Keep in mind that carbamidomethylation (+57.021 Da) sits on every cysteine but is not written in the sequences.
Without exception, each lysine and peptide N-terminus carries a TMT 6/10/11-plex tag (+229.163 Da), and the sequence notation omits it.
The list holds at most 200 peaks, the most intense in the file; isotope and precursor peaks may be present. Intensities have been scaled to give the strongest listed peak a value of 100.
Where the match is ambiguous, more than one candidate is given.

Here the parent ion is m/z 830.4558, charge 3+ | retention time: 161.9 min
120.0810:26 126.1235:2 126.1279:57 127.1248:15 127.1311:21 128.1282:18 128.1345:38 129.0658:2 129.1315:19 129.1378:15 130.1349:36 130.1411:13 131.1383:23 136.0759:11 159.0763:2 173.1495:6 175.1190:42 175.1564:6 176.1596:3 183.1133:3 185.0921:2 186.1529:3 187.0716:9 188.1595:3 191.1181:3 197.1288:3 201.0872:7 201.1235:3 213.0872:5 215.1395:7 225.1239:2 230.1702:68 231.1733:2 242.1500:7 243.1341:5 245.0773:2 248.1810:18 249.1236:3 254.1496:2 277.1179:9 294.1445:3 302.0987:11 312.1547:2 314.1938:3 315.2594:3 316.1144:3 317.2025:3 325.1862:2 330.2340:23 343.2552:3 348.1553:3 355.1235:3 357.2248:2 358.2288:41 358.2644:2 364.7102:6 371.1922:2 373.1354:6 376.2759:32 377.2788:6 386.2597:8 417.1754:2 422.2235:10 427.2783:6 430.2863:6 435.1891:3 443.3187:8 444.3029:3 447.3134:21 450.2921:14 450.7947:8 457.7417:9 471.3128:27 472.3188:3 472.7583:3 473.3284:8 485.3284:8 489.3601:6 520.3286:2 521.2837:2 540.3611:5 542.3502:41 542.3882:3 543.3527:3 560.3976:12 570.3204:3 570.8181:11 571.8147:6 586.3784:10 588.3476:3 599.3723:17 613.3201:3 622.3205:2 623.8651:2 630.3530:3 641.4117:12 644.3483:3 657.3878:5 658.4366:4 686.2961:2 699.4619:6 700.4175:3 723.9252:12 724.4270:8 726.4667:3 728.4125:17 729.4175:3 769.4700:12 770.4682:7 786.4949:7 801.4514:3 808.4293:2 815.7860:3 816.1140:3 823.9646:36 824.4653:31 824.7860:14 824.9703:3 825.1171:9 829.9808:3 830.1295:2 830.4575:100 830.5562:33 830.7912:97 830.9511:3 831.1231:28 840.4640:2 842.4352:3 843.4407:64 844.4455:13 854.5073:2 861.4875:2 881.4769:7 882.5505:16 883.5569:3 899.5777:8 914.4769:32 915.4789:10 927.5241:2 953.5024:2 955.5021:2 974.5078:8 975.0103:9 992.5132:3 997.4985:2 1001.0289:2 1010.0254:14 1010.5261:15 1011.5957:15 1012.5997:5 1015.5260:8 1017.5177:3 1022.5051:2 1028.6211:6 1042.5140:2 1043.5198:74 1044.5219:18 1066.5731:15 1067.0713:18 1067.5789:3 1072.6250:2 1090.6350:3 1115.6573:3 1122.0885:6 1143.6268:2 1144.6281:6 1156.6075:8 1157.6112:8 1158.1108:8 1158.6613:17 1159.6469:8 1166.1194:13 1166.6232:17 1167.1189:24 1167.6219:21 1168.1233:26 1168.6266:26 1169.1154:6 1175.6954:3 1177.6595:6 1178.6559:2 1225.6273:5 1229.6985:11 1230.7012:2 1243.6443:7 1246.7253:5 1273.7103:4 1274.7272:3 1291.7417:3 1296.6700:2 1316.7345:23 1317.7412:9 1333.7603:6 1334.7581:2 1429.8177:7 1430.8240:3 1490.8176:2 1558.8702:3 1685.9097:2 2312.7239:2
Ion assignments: 830.4575 (parent+++), 830.7912 (parent+++ isotope), 1043.5198 (b8), 230.1702 (tag ion), 843.4407 (b6), 126.1279 (reporter ion), 175.1190 (y1), 542.3502 (b3), 358.2288 (b1), 128.1345 (reporter ion), 823.9646 (y14++), 130.1349 (reporter ion), 914.4769 (b7), 824.4653 (y14++ isotope), 831.1231 (parent+++ 2nd isotope), 471.3128 (b2), 120.0810 (immonium F), 1316.7345 (y11-NH3), 131.1383 (reporter ion), 330.2340 (a1), 127.1311 (reporter ion), 129.1315 (reporter ion), 1067.0713 (y19++ isotope), 128.1282 (reporter ion), 1044.5219 (b8 isotope), 728.4125 (b5), 599.3723 (b4), 1158.6613 (y9-NH3), 882.5505 (y7-NH3), 129.1378 (reporter ion), 1066.5731 (y19++), 127.1248 (reporter ion), 1011.5957 (y8-NH3), 1010.5261 (y18++ isotope), 450.2921 (y7++), 1010.0254 (y18++), 824.7860 (parent-NH3+++), 130.1411 (reporter ion), 844.4455 (b6 isotope), 723.9252 (y12++), 641.4117 (y5-NH3), 769.4700 (y6-NH3), 302.0987 (internal-GED), 1229.6985 (y10-NH3), 915.4789 (b7 isotope), 187.0716 (internal-GE), 1317.7412 (y11-NH3 isotope), 975.0103 (y17++ isotope), 825.1171 (parent-NH3+++ isotope), 277.1179 (internal-FE), 899.5777 (y7), 443.3187 (a2), 1156.6075 (b9), 1015.5260 (a8), 724.4270 (y12++ isotope), 450.7947 (y7++ isotope), 1157.6112 (b9 isotope), 974.5078 (y17++), 1243.6443 (b10), 201.0872 (internal-AE), 215.1395 (internal-TI), 881.4769 (y15++), 242.1500 (internal-LQ), 770.4682 (y6-NH3 isotope), 786.4949 (y6), 1429.8177 (y12-NH3), 373.1354 (internal-AGED), 1333.7603 (y11), 1028.6211 (y8), 427.2783 (y3-NH3), 540.3611 (y4-NH3), 1012.5997 (y8-NH3 isotope), 1225.6273 (b10-H2O), 243.1341 (internal-EI), 1246.7253 (y10), 658.4366 (y5), 183.1133 (internal-IS-H2O), 197.1288 (internal-TI-H2O), 1067.5789 (y19++ 2nd isotope), 444.3029 (y3), 729.4175 (b5 isotope), 700.4175 (a5), 1175.6954 (y9), 543.3527 (b3 isotope), 472.3188 (b2 isotope), 201.1235 (internal-IS), 314.1938 (y2-NH3), 824.9703 (y14++ 2nd isotope), 316.1144 (internal-EDA), 249.1236 (internal-FE-CO), 435.1891 (internal-SAFE), 348.1553 (internal-AFE), 1558.8702 (y13-NH3), 883.5569 (y7-NH3 isotope), 1430.8240 (y12-NH3 isotope), 588.3476 (y9++), 129.0658 (internal-AG), 225.1239 (internal-EI-H2O), 231.1733 (tag ion isotope), 245.0773 (internal-ED), 159.0763 (internal-SA), 126.1235 (reporter ion), 1001.0289 (y18-H2O++), 1334.7581 (y11 isotope), 371.1922 (internal-ELQ), 623.8651 (y10++), 1230.7012 (y10-NH3 isotope), 1296.6700 (b11-H2O)
Top candidate: QLAGEDAEISAFELQTILRR (secure)
PTMs: only the fixed ones
Molecular formula: C106[13C]4H182N29[15N]O35
Explained intensity: 74%
Cleavages seen: 17 of 19
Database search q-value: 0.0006
Taxon: Homo sapiens

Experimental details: Species: Homo sapiens. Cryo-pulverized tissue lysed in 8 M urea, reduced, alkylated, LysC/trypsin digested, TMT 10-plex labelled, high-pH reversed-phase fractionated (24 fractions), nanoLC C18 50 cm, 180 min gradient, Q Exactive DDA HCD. Experimental condition: material: lung tissue; clinical group: never-smoker lung adenocarcinoma without EGFR or ALK alteration; extract: tryptic peptides, high-pH reversed-phase fraction, global proteome; fraction: 10. The enzyme used for digestion was trypsin. Acquired on Q Exactive with HCD.